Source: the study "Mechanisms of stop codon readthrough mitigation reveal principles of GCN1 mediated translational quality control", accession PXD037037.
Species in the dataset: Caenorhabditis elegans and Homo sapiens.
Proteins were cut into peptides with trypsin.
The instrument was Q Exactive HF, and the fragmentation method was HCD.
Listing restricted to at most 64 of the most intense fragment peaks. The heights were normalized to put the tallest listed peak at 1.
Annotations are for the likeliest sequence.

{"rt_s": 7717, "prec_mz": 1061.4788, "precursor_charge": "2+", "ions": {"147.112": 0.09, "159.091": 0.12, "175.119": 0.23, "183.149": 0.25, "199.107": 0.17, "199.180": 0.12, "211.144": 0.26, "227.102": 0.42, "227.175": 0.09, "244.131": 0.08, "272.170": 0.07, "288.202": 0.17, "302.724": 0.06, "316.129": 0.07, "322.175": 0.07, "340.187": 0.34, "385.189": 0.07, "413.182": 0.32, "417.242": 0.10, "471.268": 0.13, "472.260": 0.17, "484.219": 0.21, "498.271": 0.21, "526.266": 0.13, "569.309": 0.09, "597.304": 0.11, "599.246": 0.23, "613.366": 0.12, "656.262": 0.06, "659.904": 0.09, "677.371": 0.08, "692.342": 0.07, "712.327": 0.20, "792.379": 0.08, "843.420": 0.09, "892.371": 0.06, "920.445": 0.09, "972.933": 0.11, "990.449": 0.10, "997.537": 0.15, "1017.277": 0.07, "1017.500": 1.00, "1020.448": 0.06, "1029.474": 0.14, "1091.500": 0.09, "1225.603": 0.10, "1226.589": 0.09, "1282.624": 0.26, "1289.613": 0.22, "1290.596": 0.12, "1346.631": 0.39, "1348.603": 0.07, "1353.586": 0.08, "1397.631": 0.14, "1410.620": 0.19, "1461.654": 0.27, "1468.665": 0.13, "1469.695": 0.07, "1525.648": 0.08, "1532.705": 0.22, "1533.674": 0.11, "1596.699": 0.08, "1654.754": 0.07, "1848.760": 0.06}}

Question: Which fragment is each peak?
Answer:
| m/z | ion |
|---|---|
| 175.119 | y1 +R |
| 288.202 | y2 +L |
| 417.242 | y3 +E |
| 677.371 | y5 +M[+15.9949]I |
| 1353.586 | y11 |
| 1410.620 | y12 +G |
| 1525.648 | y13 +D |
| 1596.699 | y14 +A |
| 211.144 | b2 +LP |
| 340.187 | b3 +E |
| 526.266 | b4 +W |
| 597.304 | b5 +A |
| 712.327 | b6 +D |
| 613.366 | y5-CH4SO |
| 843.420 | y7-CH4SO |
| 990.449 | y8-CH4SO |
| 1091.500 | y9-CH4SO |
| 1346.631 | y12-CH4SO |
| 1461.654 | y13-CH4SO |
| 322.175 | b3-H2O |
| 183.149 | a2 |
| 498.271 | a4 |
| 569.309 | a5 |
| 1029.474 | prec-CH4SO++ |
| 413.182 | internal-PEW |
| 484.219 | internal-PEWA |
| 599.246 | internal-PEWAD |
| 656.262 | internal-PEWADG |
| 159.091 | immonium W |

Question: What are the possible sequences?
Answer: {"LPEWADGPTTM[+15.9949]DDM[+15.9949]IELR": "99%"}

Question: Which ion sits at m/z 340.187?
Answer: Peak at m/z 340.187, assigned b3: the first 3 residues (LPE), charge 1+.